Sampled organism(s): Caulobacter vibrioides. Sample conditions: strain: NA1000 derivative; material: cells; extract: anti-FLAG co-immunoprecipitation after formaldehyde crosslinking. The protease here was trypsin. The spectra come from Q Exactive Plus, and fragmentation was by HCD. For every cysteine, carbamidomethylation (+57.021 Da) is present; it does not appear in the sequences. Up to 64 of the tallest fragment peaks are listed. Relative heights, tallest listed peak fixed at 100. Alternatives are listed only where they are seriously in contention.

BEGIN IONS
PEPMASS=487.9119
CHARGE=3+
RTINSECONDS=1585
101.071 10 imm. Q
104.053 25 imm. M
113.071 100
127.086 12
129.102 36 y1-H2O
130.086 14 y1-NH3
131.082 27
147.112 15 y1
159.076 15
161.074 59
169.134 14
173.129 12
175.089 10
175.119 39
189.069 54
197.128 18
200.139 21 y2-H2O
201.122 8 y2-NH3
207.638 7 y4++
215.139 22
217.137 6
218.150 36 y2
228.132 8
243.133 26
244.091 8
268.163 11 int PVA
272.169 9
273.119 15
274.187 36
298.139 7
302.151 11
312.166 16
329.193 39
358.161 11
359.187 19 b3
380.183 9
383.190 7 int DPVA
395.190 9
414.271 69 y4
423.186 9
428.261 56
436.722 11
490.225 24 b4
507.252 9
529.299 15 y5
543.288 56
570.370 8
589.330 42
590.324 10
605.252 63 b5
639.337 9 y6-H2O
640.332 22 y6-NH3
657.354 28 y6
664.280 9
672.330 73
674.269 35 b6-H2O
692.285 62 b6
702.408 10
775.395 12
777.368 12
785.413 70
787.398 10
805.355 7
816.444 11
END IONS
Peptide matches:
#1 RMAMDSLQDPVAK (confidence 99%)
Modified residues: none; Calculated mass: 1460.7116 Da; Matched intensity: 35%; Cleavages seen: 9 of 12; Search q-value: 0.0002; Organism: Caulobacter vibrioides; Measured neutral mass: 1460.714 Da; Residues the ladder does not order: R1-A3, P10-V11